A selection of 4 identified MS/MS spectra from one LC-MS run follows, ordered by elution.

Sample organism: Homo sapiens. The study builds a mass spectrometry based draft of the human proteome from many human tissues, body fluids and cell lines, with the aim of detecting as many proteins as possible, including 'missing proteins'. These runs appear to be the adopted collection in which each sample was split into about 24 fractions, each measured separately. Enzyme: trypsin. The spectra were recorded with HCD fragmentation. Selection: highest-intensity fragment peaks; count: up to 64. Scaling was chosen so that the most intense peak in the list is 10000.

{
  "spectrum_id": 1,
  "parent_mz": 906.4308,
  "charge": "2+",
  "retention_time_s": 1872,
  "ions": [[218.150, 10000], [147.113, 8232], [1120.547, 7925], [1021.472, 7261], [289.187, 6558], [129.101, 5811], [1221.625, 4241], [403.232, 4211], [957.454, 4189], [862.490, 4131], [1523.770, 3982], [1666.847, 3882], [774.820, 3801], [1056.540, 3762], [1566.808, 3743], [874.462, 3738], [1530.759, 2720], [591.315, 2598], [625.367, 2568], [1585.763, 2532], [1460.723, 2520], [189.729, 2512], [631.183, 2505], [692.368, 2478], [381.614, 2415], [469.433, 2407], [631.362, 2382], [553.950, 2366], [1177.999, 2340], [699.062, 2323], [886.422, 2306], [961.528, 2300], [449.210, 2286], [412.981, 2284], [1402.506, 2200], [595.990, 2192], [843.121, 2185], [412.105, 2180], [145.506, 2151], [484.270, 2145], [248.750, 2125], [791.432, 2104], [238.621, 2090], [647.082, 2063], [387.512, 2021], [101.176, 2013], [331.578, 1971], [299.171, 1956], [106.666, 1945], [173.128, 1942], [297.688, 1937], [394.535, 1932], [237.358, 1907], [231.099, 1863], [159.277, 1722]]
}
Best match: (+42.01)-M(+15.99)DENRFVAVTSTNAAK - confident
Taxon: Homo sapiens; Precursor neutral mass: 1810.847 Da
Marked peaks:
218.150	y2
147.113	y1
289.187	y3
129.101	y1-H2O
403.232	y4
591.315	y6
692.368	y7
961.528	y10
791.432	y8

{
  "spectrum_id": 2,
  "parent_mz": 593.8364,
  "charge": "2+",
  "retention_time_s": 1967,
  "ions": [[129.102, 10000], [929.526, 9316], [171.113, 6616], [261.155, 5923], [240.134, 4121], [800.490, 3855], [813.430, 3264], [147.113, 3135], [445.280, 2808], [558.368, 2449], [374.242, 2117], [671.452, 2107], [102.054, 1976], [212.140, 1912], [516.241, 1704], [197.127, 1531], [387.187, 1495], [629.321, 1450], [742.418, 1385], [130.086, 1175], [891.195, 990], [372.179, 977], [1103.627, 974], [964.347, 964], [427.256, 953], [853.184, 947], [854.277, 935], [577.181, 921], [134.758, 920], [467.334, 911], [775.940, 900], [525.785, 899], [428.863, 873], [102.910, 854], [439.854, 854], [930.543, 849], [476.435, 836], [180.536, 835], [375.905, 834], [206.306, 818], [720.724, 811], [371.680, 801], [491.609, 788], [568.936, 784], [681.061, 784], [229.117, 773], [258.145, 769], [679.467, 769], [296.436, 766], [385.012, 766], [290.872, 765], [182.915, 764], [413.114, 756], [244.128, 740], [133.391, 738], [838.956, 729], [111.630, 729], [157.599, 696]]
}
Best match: (+42.01)-SKEEILAINK - confident
Taxon: Homo sapiens; Precursor neutral mass: 1185.658 Da
Marked peaks:
129.102	y1-H2O
929.526	y8
261.155	y2
240.134	b2-H2O
800.490	y7
813.430	b7
147.113	y1
445.280	y4
558.368	y5
374.242	y3
671.452	y6
102.054	a1
387.187	b3
629.321	b5
130.086	y1-NH3
372.179	int EEI
427.256	int EILA
258.145	b2
244.128	y2-NH3

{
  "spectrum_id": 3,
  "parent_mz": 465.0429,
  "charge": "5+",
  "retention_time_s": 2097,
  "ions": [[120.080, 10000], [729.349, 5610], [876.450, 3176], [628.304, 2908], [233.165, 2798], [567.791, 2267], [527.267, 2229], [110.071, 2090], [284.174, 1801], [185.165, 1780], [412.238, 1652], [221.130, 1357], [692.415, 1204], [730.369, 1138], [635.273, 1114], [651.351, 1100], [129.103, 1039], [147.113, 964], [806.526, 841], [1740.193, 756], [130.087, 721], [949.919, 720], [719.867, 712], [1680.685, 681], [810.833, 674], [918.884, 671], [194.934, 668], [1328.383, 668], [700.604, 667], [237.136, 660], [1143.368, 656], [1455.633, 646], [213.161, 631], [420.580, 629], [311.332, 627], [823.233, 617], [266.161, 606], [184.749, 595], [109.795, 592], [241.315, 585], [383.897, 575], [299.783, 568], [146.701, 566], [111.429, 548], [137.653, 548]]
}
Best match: RFRHHLGDDVVLFTTDGAHK - probable
Taxon: Homo sapiens; Precursor neutral mass: 2320.178 Da
Marked peaks:
120.080	immonium F
729.349	y7
628.304	y6
567.791	b9^2
527.267	y5
110.071	immonium H
284.174	y2
185.165	int VL-CO
412.238	y4
129.103	y1-H2O
147.113	y1
130.087	y1-NH3
213.161	int VL

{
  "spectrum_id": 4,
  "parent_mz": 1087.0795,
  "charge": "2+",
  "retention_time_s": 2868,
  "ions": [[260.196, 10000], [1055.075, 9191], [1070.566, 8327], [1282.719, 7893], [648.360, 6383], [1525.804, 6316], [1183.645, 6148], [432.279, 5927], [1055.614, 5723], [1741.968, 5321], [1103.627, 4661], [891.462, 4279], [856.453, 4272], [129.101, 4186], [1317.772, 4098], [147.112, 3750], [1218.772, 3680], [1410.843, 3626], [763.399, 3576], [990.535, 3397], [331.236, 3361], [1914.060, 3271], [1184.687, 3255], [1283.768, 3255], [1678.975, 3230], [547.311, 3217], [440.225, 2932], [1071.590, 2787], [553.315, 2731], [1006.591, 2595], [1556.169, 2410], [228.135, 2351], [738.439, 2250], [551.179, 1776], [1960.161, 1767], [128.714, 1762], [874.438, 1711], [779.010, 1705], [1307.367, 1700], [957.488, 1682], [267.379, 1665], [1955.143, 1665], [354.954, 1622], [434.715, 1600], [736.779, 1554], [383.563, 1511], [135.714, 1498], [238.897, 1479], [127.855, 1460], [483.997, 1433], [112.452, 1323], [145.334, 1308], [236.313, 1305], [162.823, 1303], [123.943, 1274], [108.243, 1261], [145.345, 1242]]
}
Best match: PARDLGM(+15.99)VTILVQDTDTALK - confident
Taxon: Homo sapiens; Precursor neutral mass: 2172.144 Da
Marked peaks:
260.196	y2
1055.075	precursor-CH4SO^2
1070.566	b10
1282.719	b12
648.360	y6
1525.804	b14
1183.645	b11
432.279	y4
129.101	y1-H2O
147.112	y1
763.399	b14^2
331.236	y3
547.311	y5
440.225	b4
553.315	b5
957.488	b9